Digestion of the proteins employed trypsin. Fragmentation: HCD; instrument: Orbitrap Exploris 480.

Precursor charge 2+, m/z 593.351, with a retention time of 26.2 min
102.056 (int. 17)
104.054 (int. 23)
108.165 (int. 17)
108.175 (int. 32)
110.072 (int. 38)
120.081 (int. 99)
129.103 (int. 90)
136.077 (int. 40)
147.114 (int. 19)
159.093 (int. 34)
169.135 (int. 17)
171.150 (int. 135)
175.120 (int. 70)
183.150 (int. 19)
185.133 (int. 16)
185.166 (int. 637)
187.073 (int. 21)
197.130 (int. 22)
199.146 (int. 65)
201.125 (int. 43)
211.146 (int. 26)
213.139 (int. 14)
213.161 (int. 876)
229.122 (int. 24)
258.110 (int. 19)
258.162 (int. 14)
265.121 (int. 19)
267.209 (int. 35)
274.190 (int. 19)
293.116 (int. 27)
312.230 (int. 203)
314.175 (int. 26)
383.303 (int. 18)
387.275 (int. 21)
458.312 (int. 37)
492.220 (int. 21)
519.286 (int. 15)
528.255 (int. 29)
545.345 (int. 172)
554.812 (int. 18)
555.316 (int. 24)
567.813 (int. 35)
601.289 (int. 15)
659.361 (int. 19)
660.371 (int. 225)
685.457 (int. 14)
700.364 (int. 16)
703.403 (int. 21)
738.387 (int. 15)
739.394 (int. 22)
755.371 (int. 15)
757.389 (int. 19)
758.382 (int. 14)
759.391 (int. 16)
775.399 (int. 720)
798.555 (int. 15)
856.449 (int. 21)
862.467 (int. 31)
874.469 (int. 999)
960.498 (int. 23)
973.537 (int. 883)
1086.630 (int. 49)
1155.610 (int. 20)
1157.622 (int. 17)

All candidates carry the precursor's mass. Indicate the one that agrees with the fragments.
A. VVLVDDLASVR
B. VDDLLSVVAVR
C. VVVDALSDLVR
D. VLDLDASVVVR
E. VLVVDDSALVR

Answer: E

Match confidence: 99%
Peak identities:
175.120,y(1)
274.190,y(2)
387.275,y(3)
458.312,y(4)
545.345,y(5)
660.371,y(6)
775.399,y(7)
874.469,y(8)
973.537,y(9)
1086.630,y(10)
213.161,b(2)
312.230,b(3)
757.389,y(7)-H2O
856.449,y(8)-H2O
185.166,a(2)
171.150,int. VV-CO
199.146,int. VV
314.175,int. VVD